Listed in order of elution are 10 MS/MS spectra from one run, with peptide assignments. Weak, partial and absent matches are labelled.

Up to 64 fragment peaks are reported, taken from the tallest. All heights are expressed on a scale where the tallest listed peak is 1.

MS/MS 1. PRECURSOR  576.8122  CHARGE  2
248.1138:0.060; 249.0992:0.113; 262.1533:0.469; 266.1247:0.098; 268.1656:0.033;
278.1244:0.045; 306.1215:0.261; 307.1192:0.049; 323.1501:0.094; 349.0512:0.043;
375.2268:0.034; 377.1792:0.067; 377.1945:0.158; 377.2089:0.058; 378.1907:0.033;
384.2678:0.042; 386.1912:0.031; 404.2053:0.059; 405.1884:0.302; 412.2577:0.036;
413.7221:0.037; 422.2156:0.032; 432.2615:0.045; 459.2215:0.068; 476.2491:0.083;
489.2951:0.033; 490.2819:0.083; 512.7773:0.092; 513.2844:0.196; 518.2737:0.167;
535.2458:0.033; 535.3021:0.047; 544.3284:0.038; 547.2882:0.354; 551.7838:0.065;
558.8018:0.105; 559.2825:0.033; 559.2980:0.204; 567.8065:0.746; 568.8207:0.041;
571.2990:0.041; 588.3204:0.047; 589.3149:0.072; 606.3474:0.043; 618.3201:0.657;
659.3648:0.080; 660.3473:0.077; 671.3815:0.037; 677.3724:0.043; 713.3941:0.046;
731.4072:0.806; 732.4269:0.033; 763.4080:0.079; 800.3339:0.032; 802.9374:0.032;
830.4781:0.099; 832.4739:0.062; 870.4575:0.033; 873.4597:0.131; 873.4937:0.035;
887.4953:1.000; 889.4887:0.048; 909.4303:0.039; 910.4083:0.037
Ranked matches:
* QHGVIAAVDSR, almost certain
What each peak is: y2 = 262.1533, y3 = 377.1792, y4 = 476.2491, y5 = 547.2882, y6 = 618.3201, y7 = 731.4072, y8 = 830.4781, y9 = 887.4953, y10^2 = 512.7773, b2 = 266.1247, b3 = 323.1501, b4 = 422.2156, b5 = 535.3021, b6 = 606.3474, b7 = 677.3724, y4-17 = 459.2215, y7-18 = 713.3941, y9-17 = 870.4575, b2-18 = 248.1138, b2-17 = 249.0992, b3-17 = 306.1215, b4-18 = 404.2053, b4-17 = 405.1884, b5-17 = 518.2737, b6-18 = 588.3204, b6-17 = 589.3149, b7-18 = 659.3648, b7-17 = 660.3473, b9-18 = 873.4597, prec-18^2 = 567.8065

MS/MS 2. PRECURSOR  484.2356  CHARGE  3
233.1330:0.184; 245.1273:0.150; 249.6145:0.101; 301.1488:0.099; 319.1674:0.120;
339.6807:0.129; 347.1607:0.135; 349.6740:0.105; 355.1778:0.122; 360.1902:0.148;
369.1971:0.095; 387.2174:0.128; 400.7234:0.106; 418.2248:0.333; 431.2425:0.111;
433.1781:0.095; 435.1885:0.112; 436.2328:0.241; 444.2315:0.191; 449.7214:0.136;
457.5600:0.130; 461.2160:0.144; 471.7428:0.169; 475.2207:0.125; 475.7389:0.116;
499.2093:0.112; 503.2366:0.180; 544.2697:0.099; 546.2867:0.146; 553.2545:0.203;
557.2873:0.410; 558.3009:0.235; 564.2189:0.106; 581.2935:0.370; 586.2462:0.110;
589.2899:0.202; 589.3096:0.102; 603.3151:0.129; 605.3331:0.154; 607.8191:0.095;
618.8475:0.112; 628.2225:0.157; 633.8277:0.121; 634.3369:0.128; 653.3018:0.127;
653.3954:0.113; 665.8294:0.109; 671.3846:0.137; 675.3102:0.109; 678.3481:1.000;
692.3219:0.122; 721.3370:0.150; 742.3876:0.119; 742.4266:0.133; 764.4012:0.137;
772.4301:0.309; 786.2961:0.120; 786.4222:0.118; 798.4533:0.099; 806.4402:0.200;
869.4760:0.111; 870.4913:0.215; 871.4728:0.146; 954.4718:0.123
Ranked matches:
* C(pam)VSHM(ox)KPYVDGK, highly likely
What each peak is: y3 = 319.1674, y4 = 418.2248, y5 = 581.2935, y6 = 678.3481, y6^2 = 339.6807, y7 = 806.4402, y10^2 = 589.2899, b4^2 = 249.6145, y3-18 = 301.1488, y10-64^2 = 557.2873, int PYV = 360.1902, int YVDG = 435.1885, int PYVD = 475.2207

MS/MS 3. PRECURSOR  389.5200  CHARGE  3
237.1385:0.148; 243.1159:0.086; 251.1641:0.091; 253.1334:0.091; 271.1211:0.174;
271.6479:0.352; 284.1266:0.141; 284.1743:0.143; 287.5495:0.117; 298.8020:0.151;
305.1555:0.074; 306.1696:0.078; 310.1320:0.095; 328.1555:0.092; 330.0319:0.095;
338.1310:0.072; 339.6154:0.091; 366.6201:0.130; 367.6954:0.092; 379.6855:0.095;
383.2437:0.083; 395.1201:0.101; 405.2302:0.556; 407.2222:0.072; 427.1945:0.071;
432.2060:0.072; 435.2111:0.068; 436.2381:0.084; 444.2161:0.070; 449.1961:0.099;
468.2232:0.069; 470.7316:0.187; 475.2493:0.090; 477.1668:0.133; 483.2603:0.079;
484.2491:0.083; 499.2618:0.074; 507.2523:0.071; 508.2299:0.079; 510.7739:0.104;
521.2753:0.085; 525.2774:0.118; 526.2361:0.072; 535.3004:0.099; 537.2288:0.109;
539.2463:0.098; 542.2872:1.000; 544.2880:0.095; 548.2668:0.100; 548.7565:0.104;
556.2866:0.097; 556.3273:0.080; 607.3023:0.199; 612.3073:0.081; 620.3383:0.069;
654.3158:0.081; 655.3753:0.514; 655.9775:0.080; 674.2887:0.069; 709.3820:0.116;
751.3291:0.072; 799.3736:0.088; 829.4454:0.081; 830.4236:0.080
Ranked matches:
* EPE(-h2o)C(pam)IHVMR, more likely than not
* E(-h2o)PEC(pam)IHVMR, less likely
What each peak is under the best match: y3 = 405.2302, y4 = 542.2872, y4^2 = 271.6479, y5 = 655.3753, y7^2 = 470.7316, b3 = 338.1310

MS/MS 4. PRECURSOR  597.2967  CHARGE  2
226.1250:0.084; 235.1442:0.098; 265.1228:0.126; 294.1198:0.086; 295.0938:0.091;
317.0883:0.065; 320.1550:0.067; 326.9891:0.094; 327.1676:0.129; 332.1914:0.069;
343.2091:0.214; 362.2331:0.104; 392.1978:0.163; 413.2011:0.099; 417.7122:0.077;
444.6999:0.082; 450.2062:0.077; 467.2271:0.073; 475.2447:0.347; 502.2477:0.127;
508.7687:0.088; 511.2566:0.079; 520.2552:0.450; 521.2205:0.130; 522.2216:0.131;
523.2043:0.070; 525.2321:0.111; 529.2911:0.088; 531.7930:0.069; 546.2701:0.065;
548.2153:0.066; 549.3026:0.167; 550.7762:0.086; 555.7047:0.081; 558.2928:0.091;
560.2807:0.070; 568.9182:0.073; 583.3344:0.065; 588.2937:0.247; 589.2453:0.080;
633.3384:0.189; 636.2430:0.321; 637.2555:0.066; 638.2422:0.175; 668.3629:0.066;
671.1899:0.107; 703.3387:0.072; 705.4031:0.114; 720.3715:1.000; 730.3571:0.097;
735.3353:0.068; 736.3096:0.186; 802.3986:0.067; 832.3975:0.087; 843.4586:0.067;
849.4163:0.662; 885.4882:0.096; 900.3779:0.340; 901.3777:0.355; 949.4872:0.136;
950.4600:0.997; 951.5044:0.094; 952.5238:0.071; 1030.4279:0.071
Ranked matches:
* GSVTESIQAC(pam)K, about even
* GSVTESLQAC(pam)K, about even
What each peak is under the best match: y3 = 392.1978, y4 = 520.2552, y5 = 633.3384, y6 = 720.3715, y7 = 849.4163, y8 = 950.4600, b8 = 802.3986, y4-18 = 502.2477, y6-17 = 703.3387, y7-17 = 832.3975, y8-17^2 = 467.2271, b4-18 = 327.1676, prec-18^2 = 588.2937

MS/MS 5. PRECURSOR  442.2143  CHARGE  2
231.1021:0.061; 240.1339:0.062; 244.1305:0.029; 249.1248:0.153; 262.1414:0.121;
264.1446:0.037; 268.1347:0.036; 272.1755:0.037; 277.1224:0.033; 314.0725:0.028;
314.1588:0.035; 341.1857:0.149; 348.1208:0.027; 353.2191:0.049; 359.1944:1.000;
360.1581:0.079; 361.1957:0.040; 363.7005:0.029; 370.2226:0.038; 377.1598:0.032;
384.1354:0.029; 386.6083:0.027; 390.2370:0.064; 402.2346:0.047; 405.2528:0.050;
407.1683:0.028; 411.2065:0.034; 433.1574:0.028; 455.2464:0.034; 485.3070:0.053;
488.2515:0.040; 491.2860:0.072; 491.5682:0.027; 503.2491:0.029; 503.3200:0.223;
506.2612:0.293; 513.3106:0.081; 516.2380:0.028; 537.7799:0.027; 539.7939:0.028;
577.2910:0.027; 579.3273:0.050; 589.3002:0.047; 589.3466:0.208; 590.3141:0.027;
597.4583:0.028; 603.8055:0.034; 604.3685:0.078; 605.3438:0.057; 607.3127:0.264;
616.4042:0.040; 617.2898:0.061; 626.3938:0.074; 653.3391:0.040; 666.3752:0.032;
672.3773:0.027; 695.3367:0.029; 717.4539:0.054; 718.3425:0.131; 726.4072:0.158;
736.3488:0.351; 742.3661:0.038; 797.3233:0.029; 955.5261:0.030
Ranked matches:
* FETFPDK, almost certain
What each peak is: y2 = 262.1414, y3 = 359.1944, y4 = 506.2612, y5 = 607.3127, y6 = 736.3488, b2 = 277.1224, y2-18 = 244.1305, y3-18 = 341.1857, y4-18 = 488.2515, y5-18 = 589.3002, y6-18 = 718.3425, b3-18 = 360.1581, a2 = 249.1248

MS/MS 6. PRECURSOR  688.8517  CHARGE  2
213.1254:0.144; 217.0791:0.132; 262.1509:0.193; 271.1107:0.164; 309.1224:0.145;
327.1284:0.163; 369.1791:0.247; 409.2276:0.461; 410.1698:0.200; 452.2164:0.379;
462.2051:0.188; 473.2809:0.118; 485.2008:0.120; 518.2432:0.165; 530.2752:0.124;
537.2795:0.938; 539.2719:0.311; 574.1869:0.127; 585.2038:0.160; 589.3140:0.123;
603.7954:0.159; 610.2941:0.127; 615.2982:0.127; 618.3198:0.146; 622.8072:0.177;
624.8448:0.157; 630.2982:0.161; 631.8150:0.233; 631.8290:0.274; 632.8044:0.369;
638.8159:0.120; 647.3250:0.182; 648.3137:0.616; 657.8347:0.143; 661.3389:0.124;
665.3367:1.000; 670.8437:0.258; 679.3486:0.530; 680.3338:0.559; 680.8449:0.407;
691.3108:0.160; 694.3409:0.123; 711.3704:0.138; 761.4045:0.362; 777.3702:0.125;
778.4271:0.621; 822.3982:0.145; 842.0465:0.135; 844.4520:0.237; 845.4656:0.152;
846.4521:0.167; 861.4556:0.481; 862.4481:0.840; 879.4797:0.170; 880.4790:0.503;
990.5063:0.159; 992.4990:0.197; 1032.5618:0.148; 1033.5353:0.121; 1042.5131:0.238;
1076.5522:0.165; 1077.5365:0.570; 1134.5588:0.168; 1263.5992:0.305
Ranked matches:
* LGESQ(-nh3)TLQQFSR, about even
* LGESQTLQ(-nh3)QFSR, less likely
What each peak is under the best match: y2 = 262.1509, y4 = 537.2795, y5 = 665.3367, y6 = 778.4271, y7 = 879.4797, y8 = 990.5063, y9 = 1077.5365, y9^2 = 539.2719, y10^2 = 603.7954, y11 = 1263.5992, y5-18 = 647.3250, y5-17 = 648.3137, y6-17 = 761.4045, y7-18 = 861.4556, y7-17 = 862.4481, b4-18 = 369.1791, b7-18 = 694.3409, b8-18 = 822.3982, prec-17^2 = 680.3338

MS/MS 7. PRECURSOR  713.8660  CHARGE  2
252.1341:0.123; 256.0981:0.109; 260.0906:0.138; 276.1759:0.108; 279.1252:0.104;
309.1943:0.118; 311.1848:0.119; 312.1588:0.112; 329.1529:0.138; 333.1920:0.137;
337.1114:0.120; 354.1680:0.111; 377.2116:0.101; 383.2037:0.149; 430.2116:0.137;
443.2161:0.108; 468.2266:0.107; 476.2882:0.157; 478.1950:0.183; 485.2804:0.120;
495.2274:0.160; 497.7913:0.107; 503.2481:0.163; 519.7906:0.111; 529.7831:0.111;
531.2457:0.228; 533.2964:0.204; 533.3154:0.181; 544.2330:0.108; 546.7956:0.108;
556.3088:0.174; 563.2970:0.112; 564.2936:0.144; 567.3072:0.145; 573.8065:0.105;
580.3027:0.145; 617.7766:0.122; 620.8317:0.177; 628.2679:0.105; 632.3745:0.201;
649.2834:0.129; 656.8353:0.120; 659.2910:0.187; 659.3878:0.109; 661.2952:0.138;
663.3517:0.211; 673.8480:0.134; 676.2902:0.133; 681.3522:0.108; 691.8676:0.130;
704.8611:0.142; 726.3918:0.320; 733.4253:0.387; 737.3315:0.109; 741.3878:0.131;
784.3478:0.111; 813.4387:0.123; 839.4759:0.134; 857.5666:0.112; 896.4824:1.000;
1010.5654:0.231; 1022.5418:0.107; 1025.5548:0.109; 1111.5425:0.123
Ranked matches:
* DSTGGIYTVGVTTR, highly likely
What each peak is: y3 = 377.2116, y4 = 476.2882, y5 = 533.2964, y6 = 632.3745, y7 = 733.4253, y8 = 896.4824, b6 = 531.2457, b7-18 = 676.2902, a6 = 503.2481, prec-18^2 = 704.8611

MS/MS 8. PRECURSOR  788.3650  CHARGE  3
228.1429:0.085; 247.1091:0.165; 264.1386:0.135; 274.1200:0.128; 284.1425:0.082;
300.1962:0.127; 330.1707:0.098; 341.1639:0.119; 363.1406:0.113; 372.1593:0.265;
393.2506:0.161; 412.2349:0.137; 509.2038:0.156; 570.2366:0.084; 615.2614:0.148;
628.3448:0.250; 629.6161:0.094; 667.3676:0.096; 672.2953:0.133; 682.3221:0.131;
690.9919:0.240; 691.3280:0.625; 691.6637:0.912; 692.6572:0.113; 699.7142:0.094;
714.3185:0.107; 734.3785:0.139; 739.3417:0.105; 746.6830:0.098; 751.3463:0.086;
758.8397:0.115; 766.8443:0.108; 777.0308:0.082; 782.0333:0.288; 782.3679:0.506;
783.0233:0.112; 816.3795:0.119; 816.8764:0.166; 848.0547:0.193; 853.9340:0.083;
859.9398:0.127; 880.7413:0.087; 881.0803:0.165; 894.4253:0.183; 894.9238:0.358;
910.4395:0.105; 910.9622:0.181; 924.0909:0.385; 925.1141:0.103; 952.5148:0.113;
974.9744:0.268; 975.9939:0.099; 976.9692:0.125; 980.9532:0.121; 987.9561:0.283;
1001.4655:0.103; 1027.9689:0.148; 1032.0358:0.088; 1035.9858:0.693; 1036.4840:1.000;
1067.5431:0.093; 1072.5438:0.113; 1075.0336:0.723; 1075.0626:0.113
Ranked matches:
* QYPWGVVQVEN(deam)ENHC(pam)DFVK, less likely
* QYPWGVVQVENEN(deam)HC(pam)DFVK, less likely
* QYPWGVVQ(deam)VENENHC(pam)DFVK, less likely
* Q(deam)YPWGVVQVENENHC(pam)DFVK, less likely
What each peak is under the best match: y3 = 393.2506, y5 = 682.3221, y13^2 = 816.8764, y15^2 = 894.9238, y16^2 = 987.9561, y17^2 = 1036.4840, y17^3 = 691.3280, y17-17^2 = 1027.9689, b2-18 = 274.1200, b3-17 = 372.1593, b5-17 = 615.2614, b6-17 = 714.3185, a2 = 264.1386, prec-18^3 = 782.3679, int PWG = 341.1639, y17^3 iso1 = 691.6637

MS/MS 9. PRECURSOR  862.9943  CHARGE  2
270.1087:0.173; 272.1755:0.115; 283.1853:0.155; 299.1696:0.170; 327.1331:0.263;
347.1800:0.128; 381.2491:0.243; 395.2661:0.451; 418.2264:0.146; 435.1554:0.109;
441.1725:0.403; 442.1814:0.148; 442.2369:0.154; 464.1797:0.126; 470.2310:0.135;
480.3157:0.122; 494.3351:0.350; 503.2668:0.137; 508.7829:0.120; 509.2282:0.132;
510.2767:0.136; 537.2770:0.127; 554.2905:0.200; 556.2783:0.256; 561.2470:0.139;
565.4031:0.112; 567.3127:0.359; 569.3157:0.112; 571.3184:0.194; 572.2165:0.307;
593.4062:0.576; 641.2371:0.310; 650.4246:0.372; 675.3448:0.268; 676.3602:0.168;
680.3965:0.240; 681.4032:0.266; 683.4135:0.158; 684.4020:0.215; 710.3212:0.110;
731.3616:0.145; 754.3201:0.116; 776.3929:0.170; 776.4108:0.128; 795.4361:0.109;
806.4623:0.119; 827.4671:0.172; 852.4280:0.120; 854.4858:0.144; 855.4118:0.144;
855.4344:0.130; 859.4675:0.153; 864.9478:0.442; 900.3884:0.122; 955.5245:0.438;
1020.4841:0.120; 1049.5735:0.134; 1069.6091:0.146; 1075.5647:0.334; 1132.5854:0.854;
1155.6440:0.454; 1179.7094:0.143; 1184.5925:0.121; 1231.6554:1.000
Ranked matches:
* LPLAVVGSNTIIEVN(deam)GK, less likely
What each peak is: y4 = 418.2264, y10 = 1075.5647, y11 = 1132.5854, y12 = 1231.6554, b4 = 395.2661, b5 = 494.3351, b6 = 593.4062, b7 = 650.4246, prec-17^2 = 854.4858, int PLAV = 381.2491, int PLAVV = 480.3157

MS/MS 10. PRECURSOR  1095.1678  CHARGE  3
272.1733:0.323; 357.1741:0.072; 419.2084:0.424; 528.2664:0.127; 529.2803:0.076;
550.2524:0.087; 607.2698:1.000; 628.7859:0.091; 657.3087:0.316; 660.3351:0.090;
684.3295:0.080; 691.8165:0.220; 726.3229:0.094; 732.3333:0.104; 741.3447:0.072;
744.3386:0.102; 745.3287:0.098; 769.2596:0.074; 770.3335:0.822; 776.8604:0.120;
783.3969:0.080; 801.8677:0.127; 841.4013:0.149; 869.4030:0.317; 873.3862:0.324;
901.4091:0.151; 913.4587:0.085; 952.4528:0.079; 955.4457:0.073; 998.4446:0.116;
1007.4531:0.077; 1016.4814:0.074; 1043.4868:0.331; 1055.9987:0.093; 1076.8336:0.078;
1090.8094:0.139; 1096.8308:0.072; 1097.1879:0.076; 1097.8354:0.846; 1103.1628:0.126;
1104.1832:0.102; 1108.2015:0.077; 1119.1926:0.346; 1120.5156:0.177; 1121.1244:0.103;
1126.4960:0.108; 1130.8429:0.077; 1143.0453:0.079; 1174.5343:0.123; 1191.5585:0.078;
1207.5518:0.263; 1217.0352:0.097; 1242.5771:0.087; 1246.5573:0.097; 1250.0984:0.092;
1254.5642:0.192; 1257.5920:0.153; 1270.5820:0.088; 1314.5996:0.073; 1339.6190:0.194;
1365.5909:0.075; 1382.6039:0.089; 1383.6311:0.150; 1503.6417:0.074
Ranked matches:
* VAEDLESEGLMAEEVQAVQQQEVYGMM(ox)PR isolated at M+1, more likely than not
* VAEDLESEGLMAEEVQ(deam)AVQQQEVYGMM(ox)PR, less likely
What each peak is under the best match: y2 = 272.1733, y3 = 419.2084, y4 = 550.2524, y5 = 607.2698, y6 = 770.3335, y7 = 869.4030, y8 = 998.4446, y9 = 1126.4960, y10 = 1254.5642, y11 = 1382.6039, y11^2 = 691.8165, y12^2 = 741.3447, y13^2 = 776.8604, y19^2 = 1120.5156, b5 = 528.2664, b6 = 657.3087, b7 = 744.3386, b8 = 873.3862, b10 = 1043.4868, b11 = 1174.5343, b14 = 1503.6417, y11-17 = 1365.5909, y12-18^2 = 732.3333, b7-18 = 726.3229

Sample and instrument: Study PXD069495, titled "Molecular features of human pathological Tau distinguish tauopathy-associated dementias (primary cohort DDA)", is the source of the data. The sample originates from Homo sapiens. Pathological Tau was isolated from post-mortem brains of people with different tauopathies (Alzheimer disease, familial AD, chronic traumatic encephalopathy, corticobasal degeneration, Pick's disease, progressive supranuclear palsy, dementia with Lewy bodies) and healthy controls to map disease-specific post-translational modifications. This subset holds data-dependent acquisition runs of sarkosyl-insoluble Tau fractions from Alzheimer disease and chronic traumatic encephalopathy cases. Recorded for this sample: material: cerebral cortex; clinical group: Alzheimer disease; extract: sarkosyl-insoluble fraction. The proteins underwent trypsin digestion. Mass spectrometer used: timsTOF Pro.